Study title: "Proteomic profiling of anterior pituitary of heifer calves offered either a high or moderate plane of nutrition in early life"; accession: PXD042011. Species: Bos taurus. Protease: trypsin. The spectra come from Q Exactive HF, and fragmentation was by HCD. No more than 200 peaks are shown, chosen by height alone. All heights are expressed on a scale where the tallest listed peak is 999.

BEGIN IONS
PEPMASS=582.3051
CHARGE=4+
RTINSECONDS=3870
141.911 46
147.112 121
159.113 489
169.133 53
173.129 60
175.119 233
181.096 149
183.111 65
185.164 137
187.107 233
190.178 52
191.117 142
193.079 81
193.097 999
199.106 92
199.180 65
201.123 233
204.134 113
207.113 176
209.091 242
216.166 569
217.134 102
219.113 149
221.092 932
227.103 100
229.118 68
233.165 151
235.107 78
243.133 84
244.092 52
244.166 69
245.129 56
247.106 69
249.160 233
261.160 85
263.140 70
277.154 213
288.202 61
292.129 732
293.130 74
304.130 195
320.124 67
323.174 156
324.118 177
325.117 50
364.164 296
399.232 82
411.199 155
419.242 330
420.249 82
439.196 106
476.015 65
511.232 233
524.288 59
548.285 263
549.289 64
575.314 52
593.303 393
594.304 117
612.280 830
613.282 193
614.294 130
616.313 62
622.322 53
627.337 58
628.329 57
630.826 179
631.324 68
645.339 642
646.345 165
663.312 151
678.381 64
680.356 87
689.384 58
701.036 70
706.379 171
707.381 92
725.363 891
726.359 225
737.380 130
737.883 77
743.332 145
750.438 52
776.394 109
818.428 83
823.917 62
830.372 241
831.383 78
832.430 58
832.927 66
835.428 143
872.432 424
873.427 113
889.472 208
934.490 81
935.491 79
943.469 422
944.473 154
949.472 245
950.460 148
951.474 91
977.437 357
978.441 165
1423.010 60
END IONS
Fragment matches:
645.339 → y5
593.303 → b5-H2O
419.242 → y3
548.285 → y4
949.472 → b8-H2O
209.091 → b2-H2O
175.119 → y1
630.826 → y10^2+
324.118 → b3-H2O
706.379 → b6-H2O
646.345 → y5 isotope
323.174 → y5^2+
950.460 → b8-NH3
835.428 → b7-H2O
737.380 → y12^2+
594.304 → b5-H2O isotope
227.103 → b2
707.381 → b6-H2O isotope
199.106 → a2
680.356 → y11^2+
420.249 → y3 isotope
399.232 → internal RLE
737.883 → y12^2+ isotope
631.324 → y10^2+ isotope
832.927 → b14-NH3^2+
549.289 → y4 isotope
288.202 → y2
832.430 → b14-H2O^2+
622.322 → y10-NH3^2+
Putative IDs:
* EPDLRLENVQRFPSPEMIR (secure)
Formula: C101H164N30O31S; Share of listed intensity explained: 25%; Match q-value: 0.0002; Species: Bos taurus; Observed mass: 2325.191 Da